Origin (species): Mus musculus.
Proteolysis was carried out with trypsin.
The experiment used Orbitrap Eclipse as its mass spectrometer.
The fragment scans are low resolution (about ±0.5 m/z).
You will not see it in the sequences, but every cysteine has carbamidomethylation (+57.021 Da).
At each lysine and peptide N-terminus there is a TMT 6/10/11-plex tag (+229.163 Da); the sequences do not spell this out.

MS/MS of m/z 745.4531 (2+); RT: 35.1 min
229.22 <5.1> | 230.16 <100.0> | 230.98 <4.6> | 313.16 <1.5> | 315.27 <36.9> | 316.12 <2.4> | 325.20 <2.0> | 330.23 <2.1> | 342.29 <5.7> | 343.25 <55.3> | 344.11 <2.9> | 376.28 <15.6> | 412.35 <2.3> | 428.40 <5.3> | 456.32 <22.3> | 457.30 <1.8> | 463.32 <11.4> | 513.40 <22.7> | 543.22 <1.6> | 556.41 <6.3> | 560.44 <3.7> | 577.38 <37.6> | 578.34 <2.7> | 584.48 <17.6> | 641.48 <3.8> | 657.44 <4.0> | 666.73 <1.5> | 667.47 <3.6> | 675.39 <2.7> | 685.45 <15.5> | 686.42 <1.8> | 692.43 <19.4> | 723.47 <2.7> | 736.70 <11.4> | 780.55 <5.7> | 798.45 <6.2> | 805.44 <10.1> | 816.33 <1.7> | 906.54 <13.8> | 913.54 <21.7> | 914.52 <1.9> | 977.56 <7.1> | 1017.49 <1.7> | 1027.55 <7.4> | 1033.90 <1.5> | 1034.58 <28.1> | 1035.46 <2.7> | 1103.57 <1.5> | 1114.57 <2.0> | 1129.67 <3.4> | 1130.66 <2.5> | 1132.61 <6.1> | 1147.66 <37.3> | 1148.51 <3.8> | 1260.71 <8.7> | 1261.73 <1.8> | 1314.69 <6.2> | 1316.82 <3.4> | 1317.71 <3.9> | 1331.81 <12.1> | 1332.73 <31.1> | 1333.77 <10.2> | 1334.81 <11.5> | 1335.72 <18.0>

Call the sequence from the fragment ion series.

Precursor (2+) at m/z 745.4531: neutral mass 1488.892 Da.

The y ladder begins at 19.018 (water plus a proton) and is read from the C-terminus:
y1 376.28: +357.26 = K(+229.16)
y2 463.32: +87.04 = S
y3 577.38: +114.06 = N
y4 692.43: +115.05 = D
y5 805.44: +113.01 = L/I
y6 906.54: +101.10 = T
y7 977.56: +71.02 = A
y8 1034.58: +57.02 = G
y9 1147.66: +113.08 = L/I
Difference between MH+ and the last y ion: 342.24 = L/I with the terminal +229.16

b ions: N-terminus first, starting mass one proton (1.007):
b1 343.25: +342.24 = L/I with the terminal +229.16
b2 456.32: +113.07 = L/I
b3 513.40: +57.08 = G
b4 584.48: +71.08 = A
b5 685.45: +100.97 = T
b6 798.45: +113.00 = L/I
b7 913.54: +115.09 = D
b8 1027.55: +114.01 = N
b9 1114.57: +87.02 = S
Beyond the last b ion, up to the whole peptide (MH+, less water): 357.32 = K(+229.16)

matched_peptide = ILGATIDNSK; calculated_mass = 1488.892 Da. The masses do not tell L from I, so that choice is not read from the ladders.

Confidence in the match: 99%
Annotated peaks:
376.28: y(1)
463.32: y(2)
577.38: y(3)
692.43: y(4)
805.44: y(5)
906.54: y(6)
977.56: y(7)
1034.58: y(8)
1147.66: y(9)
343.25: b(1)
456.32: b(2)
513.40: b(3)
584.48: b(4)
685.45: b(5)
798.45: b(6)
913.54: b(7)
1027.55: b(8)
1114.57: b(9)
560.44: y(3)-NH3
675.39: y(4)-NH3
1129.67: y(9)-H2O
667.47: b(5)-H2O
780.55: b(6)-H2O
315.27: a(1)
428.40: a(2)
556.41: a(4)
657.44: a(5)
736.70: precursor-H2O 2+
457.30: b(2) M+1
578.34: y(3) M+1
686.42: b(5) M+1
914.52: b(7) M+1
1035.46: y(8) M+1
1148.51: y(9) M+1